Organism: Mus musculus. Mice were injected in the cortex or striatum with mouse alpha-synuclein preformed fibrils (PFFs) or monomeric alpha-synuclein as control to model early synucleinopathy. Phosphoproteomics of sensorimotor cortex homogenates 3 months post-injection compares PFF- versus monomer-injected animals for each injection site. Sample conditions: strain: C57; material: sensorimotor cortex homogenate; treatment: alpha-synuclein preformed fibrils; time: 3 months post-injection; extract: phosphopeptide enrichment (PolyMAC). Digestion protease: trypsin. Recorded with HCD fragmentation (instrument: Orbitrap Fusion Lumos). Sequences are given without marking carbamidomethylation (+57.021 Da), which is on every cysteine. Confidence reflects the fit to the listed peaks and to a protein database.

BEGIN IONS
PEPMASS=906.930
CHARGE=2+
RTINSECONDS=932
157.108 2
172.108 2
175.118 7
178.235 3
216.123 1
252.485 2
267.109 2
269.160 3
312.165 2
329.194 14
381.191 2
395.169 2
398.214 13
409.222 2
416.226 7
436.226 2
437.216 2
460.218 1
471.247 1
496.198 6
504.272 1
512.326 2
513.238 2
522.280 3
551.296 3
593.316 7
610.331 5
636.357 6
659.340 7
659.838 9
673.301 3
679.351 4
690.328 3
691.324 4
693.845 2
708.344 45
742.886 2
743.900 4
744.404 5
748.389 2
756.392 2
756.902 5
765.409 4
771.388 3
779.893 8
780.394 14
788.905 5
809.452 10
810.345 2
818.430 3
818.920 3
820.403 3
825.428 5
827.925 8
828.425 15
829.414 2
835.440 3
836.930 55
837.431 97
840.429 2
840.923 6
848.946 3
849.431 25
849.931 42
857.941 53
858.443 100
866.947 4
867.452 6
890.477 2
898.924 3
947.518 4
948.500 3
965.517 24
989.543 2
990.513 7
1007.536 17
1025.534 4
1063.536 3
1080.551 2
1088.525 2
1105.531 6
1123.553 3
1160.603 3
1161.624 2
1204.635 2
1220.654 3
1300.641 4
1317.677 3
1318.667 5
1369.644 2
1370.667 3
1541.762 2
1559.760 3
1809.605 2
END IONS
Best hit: GELHRDPLGARDS[Phospho]PGR - confident
Calculated monoisotopic mass: 1811.8428 Da
Bond coverage: 6 of 15
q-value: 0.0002
Protein: IQ motif and SEC7 domain-containing protein 2 (Iqsec2, Q5DU25)
Residues: 70-85
Species: Mus musculus
Order taken from the database: G1-H4, P7-D12, P14-G15
Assigned peaks: y1-H2O (157.108), y1 (175.118), y3-NH3 (312.165), y3 (329.194), y4-H3PO4 (398.214), a4 (409.222), b4 (437.216), y4 (496.198), y10-H3PO4++ (504.272), y5-H3PO4 (513.238), internal LHRD (522.280), b5 (593.316), internal PLGARD (610.331), b12++ (659.340), b12++ isotope (659.838), b6-H2O (690.328), b6-NH3 (691.324), b13-H3PO4++ (693.845), b6 (708.344), parent-H3PO4++ (857.941), parent-H3PO4++ isotope (858.443), y10-H3PO4 (1007.536), y10 (1105.531), b12-NH3 (1300.641), b12 (1317.677)